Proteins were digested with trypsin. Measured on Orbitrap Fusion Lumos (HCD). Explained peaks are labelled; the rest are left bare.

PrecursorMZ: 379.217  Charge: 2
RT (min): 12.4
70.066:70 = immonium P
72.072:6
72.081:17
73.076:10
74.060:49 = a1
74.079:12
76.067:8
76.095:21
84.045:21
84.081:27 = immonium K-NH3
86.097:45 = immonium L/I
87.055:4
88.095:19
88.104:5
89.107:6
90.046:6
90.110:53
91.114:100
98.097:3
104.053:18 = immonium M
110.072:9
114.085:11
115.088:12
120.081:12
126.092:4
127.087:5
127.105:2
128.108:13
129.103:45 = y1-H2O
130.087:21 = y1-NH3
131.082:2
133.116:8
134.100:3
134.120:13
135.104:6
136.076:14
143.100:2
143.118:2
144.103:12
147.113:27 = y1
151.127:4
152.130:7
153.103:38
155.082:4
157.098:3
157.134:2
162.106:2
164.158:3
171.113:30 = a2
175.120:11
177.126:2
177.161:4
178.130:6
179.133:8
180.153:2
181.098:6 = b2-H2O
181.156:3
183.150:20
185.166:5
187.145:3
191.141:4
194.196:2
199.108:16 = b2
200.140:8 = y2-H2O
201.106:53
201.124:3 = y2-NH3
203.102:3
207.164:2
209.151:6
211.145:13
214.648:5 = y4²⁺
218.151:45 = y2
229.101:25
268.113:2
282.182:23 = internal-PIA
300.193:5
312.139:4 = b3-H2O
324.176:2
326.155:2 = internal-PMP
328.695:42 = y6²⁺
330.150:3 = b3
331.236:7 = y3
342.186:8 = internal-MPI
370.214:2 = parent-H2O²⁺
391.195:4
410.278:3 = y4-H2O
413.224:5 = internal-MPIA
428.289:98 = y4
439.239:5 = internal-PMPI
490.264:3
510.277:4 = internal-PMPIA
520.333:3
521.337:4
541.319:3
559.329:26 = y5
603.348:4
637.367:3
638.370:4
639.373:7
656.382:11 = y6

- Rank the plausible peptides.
  TPMPIAK - near certain, 99%

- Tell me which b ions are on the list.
  b2 and b3.

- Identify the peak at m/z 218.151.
  The m/z 218.151 peak is y2, meaning the last 2 residues (AK), charge 1+.

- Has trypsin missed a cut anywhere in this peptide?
  Missed cleavages: none.

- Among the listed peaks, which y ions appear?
  y1, y2, y3, y4, y5 and y6.